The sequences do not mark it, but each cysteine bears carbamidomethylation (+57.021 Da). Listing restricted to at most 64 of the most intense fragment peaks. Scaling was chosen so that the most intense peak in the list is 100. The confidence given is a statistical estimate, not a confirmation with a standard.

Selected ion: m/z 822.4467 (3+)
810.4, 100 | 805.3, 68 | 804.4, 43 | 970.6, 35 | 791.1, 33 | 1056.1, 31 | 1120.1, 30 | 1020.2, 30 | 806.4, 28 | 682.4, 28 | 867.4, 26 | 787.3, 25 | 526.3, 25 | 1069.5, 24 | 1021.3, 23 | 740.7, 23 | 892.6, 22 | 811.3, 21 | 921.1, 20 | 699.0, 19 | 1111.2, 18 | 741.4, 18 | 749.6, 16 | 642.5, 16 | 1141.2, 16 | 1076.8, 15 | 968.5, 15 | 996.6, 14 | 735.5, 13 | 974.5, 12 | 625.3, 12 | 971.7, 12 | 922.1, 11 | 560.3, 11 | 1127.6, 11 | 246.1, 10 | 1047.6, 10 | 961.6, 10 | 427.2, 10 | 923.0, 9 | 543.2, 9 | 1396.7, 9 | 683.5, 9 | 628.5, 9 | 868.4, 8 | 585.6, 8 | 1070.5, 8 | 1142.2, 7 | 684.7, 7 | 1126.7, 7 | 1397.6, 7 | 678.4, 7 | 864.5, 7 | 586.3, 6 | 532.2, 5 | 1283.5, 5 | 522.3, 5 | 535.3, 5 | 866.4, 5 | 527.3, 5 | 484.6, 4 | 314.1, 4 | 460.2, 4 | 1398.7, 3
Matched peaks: y2+ (314.1), y3+ (427.2), y4+ (526.3), y5+ (625.3), y6+ (682.4), y7+ (810.4), y8+ (867.4), y9+ (968.5), y10+ (1069.5), y10++ (535.3), y18++ (974.5), y19++ (1056.1), y20++ (1120.1), b10++ (585.6), b11+ (1283.5), b11++ (642.5), b12+ (1396.7), b12++ (699.0), b13++ (749.6), b16++ (892.6), b17++ (921.1), b18++ (970.6), b19++ (1020.2), b20++ (1076.8), b21++ (1141.2), y16-H2O++ (864.5), y20-H2O++ (1111.2), b14-H2O++ (791.1), b18-H2O++ (961.6), y4+ isotope (527.3), y6+ isotope (683.5), y7+ isotope (811.3), y8+ isotope (868.4), y10+ isotope (1070.5), b12+ isotope (1397.6)
Rank 1: LLQYSDALEHLLTTGQGVVLER(+10) (secure)
Modified residues: a heavy SILAC label on R22; Chemical formula: C103[13C]6H179N25[15N]4O35; Error: -0.7 ppm; Share of listed intensity explained: 62%; Bonds covered: 15 of 21; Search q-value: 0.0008; From protein: NADH dehydrogenase [ubiquinone] 1 alpha subcomplex subunit 10, mitochondrial (NDUFA10, O95299); Organism: Homo sapiens; Measured neutral mass: 2464.318 Da

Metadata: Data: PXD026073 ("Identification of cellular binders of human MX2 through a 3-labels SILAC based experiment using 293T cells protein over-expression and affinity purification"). Sampled organism(s): Homo sapiens. SILAC-labelled 293T cells transfected with tagged constructs; streptavidin affinity purification; pooled samples on SDS-PAGE, in-gel trypsin digestion; nanoLC C18 reversed phase, Orbitrap Velos Pro, data-dependent Top20 CID. Conditions of this sample: strain: 293T; material: cell lysate; extract: streptavidin affinity purification. Proteolysis: trypsin. Mass spectrometer used: LTQ Orbitrap Velos. Low-resolution MS/MS; allow 0.5 m/z on fragment masses.